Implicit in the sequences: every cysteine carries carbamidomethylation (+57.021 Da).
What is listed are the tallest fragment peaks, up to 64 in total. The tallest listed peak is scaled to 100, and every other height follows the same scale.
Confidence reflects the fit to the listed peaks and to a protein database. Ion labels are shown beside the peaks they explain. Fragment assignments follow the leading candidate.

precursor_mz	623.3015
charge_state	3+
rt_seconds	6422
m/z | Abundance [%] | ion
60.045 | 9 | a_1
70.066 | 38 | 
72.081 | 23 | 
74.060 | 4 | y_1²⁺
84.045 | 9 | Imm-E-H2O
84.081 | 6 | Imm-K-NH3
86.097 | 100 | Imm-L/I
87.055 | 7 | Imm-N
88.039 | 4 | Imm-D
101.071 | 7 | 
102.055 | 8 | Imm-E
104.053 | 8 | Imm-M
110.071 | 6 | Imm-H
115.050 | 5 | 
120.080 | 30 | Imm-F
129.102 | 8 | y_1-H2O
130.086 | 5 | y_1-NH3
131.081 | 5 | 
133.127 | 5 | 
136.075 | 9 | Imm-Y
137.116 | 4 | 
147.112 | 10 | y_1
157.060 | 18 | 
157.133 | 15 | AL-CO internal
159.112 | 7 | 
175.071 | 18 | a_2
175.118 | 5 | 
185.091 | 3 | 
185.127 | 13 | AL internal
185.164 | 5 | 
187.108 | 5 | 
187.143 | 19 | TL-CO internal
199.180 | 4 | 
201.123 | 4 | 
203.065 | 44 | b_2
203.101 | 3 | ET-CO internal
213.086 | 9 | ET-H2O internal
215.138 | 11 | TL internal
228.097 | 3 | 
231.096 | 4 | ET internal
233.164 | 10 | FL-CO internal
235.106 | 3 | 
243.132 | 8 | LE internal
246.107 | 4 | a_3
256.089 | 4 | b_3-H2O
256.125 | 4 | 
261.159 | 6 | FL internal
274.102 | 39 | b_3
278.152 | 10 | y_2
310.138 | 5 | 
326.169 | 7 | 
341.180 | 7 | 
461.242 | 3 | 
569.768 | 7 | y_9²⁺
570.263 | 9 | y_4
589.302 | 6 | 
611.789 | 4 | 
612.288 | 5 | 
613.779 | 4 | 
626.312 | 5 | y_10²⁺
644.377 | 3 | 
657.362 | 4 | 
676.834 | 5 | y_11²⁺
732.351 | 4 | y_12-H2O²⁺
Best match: SDALETLGFLNHYQ[+0.9840]MK
Reliability: 0.80
Other contenders: SDALETLGFLN[+0.9840]HYQMK (confidence 0.15)
The site of the modification is ambiguous.
Protein match: Heterogeneous nuclear ribonucleoprotein L (HNRNPL, P14866); Protein positions: 553-568; Organism: Homo sapiens; Precursor neutral mass: 1866.883 Da

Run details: Derived from Homo sapiens. Sample conditions: strain: U2OS; material: cells; extract: nuclear fraction; method: SILAC labelling, Q Exactive. The protein sample was treated with trypsin for digestion. Tandem mass spectra were obtained by HCD.